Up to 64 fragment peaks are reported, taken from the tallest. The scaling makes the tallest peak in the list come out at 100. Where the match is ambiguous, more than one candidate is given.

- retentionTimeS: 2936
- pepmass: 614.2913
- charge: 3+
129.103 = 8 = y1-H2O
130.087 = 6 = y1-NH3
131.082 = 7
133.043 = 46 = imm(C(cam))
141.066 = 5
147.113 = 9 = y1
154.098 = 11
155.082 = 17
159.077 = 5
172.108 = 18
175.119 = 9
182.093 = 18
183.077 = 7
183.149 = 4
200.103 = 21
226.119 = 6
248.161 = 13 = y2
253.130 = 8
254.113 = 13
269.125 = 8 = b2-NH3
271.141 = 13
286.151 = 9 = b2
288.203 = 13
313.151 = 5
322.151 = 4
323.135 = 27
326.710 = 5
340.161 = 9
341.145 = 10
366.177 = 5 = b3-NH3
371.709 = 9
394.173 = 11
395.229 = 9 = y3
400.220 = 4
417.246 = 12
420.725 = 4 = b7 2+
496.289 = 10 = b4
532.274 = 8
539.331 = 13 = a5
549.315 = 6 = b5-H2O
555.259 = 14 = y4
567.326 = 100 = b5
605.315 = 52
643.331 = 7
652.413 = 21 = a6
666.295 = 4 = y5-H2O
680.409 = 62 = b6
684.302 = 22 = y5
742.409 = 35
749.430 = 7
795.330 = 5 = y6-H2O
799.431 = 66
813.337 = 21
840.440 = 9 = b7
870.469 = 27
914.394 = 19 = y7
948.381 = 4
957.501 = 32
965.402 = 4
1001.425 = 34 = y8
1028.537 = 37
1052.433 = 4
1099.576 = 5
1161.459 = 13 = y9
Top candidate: ERPLAIC(+57.02)STEEC(+57.02)FTK (near certain, 99%)
Modifications: carbamidomethylation on C7 and carbamidomethylation on C12
Chemical formula: C77H125N21O27S2
Theoretical neutral mass: 1839.8495 Da
Mass error: +1.4 ppm
Backbone bonds with an ion: 11 of 14
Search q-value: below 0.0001
Taxon: Paracoccus denitrificans

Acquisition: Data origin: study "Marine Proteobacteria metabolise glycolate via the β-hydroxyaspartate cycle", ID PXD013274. The sample originates from Paracoccus denitrificans PD1222. Mid-exponential cells in minimal medium with succinate or glycolate; SDS lysis with heat and sonication, TCEP reduction, iodoacetamide alkylation, SP3 cleanup, trypsin digestion, C18 desalting; LC-MS/MS on Q Exactive. The sample: strain: PD1222; material: cells; time: mid-exponential phase; extract: SDS lysate, tryptic peptides (SP3). Protein digestion was performed with trypsin. What were the spectra measured on? Q Exactive.